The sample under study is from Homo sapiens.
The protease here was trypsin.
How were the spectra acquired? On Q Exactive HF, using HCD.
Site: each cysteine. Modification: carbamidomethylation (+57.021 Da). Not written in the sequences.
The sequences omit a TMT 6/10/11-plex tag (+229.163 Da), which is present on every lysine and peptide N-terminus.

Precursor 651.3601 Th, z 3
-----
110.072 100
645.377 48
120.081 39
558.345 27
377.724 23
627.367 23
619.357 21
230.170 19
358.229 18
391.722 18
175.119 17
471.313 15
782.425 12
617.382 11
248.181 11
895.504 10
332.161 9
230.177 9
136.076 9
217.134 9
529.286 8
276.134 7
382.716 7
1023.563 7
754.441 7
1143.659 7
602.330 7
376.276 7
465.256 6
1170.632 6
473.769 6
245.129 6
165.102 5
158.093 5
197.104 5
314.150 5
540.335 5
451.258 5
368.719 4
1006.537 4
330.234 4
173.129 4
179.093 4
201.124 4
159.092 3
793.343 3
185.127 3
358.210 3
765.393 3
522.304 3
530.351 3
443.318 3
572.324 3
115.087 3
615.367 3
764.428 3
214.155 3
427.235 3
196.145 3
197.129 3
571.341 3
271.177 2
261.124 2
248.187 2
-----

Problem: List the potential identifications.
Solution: {"QLSSHFQIYPFSLR": 0.99}

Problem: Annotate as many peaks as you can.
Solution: H immonium 110.072; F immonium 120.081; Y immonium 136.076; y1-17 158.093; internal LS-28 173.129; y1 175.119; internal LS 201.124; internal PF-28 217.134; cleaved tag 230.170; internal PF 245.129; internal YP 261.124; y2-17 271.177; internal FQ 276.134; internal PFS-18 314.150; a1 330.234; internal PFS 332.161; y3-17 358.210; b1 358.229; b5-18^2+ 382.716; b5^2+ 391.722; a2 443.318; b6^2+ 465.256; b2 471.313; y4 522.304; b7^2+ 529.286; a3 530.351; b3-18 540.335; b3 558.345; y5-17 602.330; a4 617.382; y5 619.357; b4-18 627.367; b4 645.377; b5-18 764.428; y6-17 765.393; y7 895.504; y8-17 1006.537; y8 1023.563

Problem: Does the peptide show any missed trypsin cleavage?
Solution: No missed sites.

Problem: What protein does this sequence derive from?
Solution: Ethanolaminephosphotransferase 1 (SELENOI, Q9C0D9), residues 368 to 381.

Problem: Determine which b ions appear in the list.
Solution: b1, b2, b3, b4, b5, b6 and b7.